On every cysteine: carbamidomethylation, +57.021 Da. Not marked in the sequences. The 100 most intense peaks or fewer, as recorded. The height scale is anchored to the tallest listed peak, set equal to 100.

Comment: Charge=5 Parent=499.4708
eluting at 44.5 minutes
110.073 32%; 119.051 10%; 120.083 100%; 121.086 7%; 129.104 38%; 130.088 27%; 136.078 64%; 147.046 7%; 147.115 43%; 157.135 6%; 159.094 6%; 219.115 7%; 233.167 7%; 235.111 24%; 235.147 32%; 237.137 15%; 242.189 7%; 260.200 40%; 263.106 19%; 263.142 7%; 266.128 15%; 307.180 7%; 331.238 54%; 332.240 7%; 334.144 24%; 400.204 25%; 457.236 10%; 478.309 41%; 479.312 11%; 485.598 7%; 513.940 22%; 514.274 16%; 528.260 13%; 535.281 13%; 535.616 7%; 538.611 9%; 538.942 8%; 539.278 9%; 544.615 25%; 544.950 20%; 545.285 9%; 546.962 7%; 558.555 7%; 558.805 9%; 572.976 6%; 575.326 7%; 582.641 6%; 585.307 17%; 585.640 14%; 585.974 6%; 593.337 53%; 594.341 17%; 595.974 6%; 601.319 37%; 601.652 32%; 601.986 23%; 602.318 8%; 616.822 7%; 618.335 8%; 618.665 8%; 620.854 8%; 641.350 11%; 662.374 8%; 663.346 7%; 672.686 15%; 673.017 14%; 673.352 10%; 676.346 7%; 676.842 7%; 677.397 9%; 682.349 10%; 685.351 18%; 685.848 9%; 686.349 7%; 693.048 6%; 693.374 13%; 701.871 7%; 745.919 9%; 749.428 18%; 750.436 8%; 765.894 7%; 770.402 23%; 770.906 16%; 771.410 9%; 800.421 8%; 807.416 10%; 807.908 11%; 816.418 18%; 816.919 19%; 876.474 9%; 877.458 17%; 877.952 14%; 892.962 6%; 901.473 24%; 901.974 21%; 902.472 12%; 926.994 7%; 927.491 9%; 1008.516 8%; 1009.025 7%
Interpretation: YVHQLFSQHYRATIGVDFALK [99%]
Modified residues: none | Calculated monoisotopic mass: 2492.2965 Da | Intensity explained: 75% | Source protein: Ras-related protein Rab-32 (RAB32, Q13637) | Position in protein: 45-65 | Taxon: Homo sapiens | Measured neutral mass: 2492.318 Da
Assignments: 147.115 is y1 | 260.200 is y2 | 331.238 is y3 | 478.309 is y4 | 593.337 is y5 | 749.428 is y7 | 745.919 is y13²⁺ | 926.994 is y16²⁺ | 618.335 is y16³⁺ | 263.142 is b2 | 400.204 is b3 | 528.260 is b4 | 641.350 is b5 | 765.894 is b12²⁺ | 816.418 is b13²⁺ | 544.615 is b13³⁺ | 901.473 is b15²⁺ | 601.319 is b15³⁺ | 1008.516 is b17²⁺ | 672.686 is b17³⁺ | 129.104 is y1-H2O | 130.088 is y1-NH3 | 242.189 is y2-H2O | 575.326 is y5-H2O | 770.402 is b6-H2O | 807.416 is b13-H2O²⁺ | 807.908 is b13-NH3²⁺ | 892.962 is b15-NH3²⁺ | 235.147 is a2 | 219.115 is int(FA) | 235.111 is int(FS) | 237.137 is int(VH) | 263.106 is int(DF) | 266.128 is int(HQ) | 334.144 is int(DFA) | 457.236 is int(HYR) | 110.073 is imm. H | 120.083 is imm. F | 136.078 is imm. Y | 121.086 is imm. F iso1 | 332.240 is y3 iso1 | 479.312 is y4 iso1 | 544.950 is b13³⁺ iso1 | 545.285 is b13³⁺ iso2 | 594.341 is y5 iso1 | 601.652 is b15³⁺ iso1 | 601.986 is b15³⁺ iso2 | 602.318 is b15³⁺ iso3 | 618.665 is y16³⁺ iso1 | 673.017 is b17³⁺ iso1 | 673.352 is b17³⁺ iso2 | 750.436 is y7 iso1 | 771.410 is b6-H2O iso1 | 816.919 is b13²⁺ iso1 | 901.974 is b15²⁺ iso1 | 902.472 is b15²⁺ iso2 | 927.491 is y16²⁺ iso1 | 1009.025 is b17²⁺ iso1

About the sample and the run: Origin (species): Homo sapiens. The enzyme used for digestion was trypsin. Method used for fragmentation: HCD.